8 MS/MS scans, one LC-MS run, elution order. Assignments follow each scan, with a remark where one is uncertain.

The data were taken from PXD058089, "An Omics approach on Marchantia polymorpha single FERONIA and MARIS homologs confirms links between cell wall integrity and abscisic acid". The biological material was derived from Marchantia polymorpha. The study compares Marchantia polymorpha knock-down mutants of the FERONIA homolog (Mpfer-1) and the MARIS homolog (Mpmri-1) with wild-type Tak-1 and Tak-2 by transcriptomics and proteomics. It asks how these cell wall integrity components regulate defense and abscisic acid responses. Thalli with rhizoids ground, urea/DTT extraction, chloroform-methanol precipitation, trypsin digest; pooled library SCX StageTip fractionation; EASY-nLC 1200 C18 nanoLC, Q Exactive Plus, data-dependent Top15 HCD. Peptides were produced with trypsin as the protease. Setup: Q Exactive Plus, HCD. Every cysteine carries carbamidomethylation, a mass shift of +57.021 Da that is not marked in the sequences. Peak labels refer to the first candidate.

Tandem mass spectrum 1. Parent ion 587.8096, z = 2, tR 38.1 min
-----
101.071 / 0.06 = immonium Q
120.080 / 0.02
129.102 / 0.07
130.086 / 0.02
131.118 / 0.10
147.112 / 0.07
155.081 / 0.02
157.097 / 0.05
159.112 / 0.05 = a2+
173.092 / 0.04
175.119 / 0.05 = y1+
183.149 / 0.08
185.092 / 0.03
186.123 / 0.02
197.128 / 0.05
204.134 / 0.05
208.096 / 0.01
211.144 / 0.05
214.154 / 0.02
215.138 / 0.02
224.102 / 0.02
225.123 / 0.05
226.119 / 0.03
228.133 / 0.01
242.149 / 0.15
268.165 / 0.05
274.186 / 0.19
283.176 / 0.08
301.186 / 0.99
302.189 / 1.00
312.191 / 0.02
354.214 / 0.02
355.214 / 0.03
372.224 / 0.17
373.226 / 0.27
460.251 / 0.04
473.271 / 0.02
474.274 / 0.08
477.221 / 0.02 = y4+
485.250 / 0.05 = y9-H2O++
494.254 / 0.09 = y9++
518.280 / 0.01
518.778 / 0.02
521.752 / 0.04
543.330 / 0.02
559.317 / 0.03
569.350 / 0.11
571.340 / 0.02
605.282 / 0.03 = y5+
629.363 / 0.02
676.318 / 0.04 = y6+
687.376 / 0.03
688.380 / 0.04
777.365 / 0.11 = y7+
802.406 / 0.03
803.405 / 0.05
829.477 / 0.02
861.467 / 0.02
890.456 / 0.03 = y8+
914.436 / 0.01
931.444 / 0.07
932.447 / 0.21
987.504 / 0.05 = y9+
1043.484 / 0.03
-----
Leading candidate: SVPLTAQAACR isolated at M+1
Certainty: 90%
PTMs: only the fixed ones; Taxon: Marchantia polymorpha

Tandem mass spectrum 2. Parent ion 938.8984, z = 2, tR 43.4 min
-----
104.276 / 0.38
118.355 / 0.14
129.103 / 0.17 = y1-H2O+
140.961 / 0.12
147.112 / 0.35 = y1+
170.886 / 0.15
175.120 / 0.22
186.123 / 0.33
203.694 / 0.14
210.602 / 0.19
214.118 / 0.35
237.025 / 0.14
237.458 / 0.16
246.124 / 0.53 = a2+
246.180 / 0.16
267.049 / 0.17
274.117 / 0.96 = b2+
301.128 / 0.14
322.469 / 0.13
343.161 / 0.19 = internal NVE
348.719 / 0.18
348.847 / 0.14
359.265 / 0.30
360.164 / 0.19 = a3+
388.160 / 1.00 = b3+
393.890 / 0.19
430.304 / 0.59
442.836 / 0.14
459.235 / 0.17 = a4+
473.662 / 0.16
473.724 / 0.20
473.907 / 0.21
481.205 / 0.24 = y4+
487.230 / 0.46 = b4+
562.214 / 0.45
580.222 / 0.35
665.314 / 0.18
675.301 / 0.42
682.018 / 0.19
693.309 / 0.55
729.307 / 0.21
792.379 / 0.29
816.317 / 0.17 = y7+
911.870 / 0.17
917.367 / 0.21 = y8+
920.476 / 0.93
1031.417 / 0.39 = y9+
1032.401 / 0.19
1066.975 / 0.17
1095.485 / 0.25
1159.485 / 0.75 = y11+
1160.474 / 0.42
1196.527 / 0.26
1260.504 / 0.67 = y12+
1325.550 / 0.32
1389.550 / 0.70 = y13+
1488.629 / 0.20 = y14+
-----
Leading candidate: SWNVETGANTSTM(+15.99)SCSK isolated at M+1
Certainty: 99%
PTMs: oxidation on M13

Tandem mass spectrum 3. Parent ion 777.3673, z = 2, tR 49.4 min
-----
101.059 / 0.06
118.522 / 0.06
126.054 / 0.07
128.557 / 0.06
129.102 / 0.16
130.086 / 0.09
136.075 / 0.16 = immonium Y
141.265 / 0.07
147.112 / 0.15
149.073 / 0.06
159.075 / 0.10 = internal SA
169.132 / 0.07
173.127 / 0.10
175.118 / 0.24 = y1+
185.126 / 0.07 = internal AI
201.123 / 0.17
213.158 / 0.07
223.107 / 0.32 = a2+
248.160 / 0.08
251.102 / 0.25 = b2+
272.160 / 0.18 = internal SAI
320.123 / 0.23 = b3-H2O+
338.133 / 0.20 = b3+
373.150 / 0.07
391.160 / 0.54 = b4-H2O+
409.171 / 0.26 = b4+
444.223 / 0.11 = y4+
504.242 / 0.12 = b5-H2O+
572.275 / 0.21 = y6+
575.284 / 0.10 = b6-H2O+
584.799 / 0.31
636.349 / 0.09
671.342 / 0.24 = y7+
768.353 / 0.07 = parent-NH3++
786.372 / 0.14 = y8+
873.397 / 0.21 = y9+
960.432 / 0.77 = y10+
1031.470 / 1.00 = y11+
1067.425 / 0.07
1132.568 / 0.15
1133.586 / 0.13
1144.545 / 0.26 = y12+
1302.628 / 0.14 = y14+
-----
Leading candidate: SYSAIASSDVGAGPDR isolated at M+1
Certainty: 99%
PTMs: none

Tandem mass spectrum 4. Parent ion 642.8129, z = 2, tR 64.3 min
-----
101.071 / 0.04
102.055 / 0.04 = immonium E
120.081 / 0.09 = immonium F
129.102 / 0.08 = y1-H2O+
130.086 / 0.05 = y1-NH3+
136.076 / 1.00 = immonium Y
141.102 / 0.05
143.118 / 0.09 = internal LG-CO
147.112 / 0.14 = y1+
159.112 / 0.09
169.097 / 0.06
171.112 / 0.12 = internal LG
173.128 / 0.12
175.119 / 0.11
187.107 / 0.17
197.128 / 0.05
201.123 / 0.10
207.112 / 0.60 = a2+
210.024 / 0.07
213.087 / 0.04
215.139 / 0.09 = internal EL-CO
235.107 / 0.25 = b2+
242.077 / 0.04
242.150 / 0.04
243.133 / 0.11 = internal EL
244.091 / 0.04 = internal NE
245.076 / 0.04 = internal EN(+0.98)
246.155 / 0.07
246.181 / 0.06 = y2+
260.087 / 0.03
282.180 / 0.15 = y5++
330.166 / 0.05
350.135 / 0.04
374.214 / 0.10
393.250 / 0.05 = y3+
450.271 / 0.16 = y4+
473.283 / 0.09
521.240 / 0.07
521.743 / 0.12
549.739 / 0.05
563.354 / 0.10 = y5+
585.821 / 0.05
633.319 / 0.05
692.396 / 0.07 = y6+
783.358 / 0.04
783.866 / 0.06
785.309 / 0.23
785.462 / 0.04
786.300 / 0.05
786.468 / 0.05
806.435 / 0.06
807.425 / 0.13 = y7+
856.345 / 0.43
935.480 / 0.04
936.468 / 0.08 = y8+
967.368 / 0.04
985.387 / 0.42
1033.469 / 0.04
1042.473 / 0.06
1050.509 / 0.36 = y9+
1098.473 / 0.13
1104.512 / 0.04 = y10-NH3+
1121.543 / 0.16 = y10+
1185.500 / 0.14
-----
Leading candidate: YANEN(+0.98)ELGFVK
Certainty: 55%
Could also be: YAN(+0.98)ENELGFVK, 35%
Taxon: Marchantia polymorpha

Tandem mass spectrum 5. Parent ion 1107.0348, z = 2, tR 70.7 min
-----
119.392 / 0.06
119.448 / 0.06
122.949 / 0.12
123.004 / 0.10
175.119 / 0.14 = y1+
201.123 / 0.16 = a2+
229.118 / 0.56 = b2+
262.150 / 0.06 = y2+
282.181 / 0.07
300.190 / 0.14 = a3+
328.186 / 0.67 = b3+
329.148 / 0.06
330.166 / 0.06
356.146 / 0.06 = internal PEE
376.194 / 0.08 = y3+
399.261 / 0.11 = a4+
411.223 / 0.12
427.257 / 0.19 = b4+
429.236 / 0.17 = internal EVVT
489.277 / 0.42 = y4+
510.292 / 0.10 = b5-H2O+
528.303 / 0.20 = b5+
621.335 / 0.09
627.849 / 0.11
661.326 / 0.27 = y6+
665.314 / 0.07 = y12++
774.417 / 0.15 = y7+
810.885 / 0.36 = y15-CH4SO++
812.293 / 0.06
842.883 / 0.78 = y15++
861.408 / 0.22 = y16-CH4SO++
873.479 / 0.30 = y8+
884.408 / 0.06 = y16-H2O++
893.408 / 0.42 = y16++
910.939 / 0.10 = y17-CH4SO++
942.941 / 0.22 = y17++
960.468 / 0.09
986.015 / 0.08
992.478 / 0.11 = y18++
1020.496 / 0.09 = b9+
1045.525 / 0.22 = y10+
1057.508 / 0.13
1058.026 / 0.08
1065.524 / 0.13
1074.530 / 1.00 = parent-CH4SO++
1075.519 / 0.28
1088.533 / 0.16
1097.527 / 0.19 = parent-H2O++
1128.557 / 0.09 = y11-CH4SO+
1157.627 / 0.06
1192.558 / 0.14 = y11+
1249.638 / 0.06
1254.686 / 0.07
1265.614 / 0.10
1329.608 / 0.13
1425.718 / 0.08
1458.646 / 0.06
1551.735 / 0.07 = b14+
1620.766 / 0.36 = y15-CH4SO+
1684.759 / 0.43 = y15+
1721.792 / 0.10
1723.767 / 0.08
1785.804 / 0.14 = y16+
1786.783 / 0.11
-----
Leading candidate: VEVVTPEEHM(+15.99)GDVIGDLNSR isolated at M+1
Certainty: 99%
PTMs: oxidation on M10; Taxon: Marchantia polymorpha

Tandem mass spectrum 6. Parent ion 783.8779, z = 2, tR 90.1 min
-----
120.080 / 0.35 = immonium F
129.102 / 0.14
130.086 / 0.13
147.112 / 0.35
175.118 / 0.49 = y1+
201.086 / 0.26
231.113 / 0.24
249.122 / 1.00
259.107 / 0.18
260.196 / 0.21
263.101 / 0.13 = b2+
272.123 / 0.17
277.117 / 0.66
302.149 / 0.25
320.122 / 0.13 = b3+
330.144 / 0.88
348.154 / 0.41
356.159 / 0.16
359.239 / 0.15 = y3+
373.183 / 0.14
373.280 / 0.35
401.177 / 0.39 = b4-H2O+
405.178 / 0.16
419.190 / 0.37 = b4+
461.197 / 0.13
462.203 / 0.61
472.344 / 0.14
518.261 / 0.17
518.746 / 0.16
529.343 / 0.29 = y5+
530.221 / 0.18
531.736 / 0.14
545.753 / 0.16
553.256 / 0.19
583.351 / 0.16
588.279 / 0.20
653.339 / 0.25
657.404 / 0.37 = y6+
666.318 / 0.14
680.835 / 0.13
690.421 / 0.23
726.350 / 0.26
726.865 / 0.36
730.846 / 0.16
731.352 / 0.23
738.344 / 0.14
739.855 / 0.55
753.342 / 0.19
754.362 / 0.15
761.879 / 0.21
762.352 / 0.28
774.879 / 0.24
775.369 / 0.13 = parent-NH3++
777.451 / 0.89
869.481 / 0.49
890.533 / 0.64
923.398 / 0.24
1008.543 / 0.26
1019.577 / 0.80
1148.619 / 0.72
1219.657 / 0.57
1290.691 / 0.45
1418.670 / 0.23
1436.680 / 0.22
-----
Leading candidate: DFGVLIPDQGIALR, carrying an iron(III) ion in place of three protons (+52.911 Da) at an undetermined site
Certainty: 75%
Could also be: other, 25%

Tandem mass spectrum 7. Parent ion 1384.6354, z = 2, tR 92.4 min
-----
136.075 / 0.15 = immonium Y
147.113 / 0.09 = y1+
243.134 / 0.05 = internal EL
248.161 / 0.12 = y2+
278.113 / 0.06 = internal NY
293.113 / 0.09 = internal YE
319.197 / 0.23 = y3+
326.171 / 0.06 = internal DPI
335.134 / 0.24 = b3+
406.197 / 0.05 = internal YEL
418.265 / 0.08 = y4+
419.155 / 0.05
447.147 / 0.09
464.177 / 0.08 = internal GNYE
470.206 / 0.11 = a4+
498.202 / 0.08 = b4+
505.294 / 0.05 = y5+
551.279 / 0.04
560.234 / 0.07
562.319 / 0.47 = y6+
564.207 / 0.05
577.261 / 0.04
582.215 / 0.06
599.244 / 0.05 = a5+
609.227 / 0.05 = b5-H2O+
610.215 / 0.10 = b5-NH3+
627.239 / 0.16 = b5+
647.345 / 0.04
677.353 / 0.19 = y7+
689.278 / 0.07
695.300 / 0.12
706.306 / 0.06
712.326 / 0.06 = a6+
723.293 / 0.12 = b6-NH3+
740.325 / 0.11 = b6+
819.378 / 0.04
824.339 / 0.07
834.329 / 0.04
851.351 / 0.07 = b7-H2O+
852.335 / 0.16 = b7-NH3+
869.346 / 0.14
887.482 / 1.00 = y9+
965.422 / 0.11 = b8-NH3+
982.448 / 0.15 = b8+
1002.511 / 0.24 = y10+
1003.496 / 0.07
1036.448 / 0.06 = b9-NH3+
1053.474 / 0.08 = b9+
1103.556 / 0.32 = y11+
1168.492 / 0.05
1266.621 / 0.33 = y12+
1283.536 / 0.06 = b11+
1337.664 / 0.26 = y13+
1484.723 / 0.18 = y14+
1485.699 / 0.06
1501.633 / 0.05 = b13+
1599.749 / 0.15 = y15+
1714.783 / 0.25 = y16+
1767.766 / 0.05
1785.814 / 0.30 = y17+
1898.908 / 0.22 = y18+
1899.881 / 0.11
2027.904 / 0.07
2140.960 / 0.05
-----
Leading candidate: YGNYELELADDFAYTDPIDGSVATK isolated at M+1
Certainty: 99%
PTMs: none; Taxon: Marchantia polymorpha

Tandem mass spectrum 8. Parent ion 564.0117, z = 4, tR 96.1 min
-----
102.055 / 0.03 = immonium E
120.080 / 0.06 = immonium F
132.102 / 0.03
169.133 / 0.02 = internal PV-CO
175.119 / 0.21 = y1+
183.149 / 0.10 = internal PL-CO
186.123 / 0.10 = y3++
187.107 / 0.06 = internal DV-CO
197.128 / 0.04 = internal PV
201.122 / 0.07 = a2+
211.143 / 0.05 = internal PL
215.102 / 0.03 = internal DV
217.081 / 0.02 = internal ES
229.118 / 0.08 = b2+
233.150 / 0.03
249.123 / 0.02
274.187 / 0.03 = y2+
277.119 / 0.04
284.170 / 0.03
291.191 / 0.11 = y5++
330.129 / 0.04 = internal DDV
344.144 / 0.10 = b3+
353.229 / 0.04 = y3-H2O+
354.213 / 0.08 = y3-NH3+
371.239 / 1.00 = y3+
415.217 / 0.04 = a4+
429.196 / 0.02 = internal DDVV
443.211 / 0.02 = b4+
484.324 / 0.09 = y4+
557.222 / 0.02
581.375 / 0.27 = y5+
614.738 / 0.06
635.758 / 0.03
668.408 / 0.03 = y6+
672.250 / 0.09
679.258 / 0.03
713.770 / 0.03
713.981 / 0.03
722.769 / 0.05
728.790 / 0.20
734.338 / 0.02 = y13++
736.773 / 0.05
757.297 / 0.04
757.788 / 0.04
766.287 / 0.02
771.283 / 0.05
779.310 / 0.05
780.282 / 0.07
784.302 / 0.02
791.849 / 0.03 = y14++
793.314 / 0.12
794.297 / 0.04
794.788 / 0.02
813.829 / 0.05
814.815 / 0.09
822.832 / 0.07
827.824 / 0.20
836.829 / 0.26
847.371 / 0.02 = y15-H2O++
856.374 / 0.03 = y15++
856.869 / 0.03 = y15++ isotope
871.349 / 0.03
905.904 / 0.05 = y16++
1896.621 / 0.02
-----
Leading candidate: IDDVVEDAVEFADESPLPVR plus a calcium ion in place of two protons (+37.947 Da), site not determined
Certainty: 90%
Taxon: Marchantia polymorpha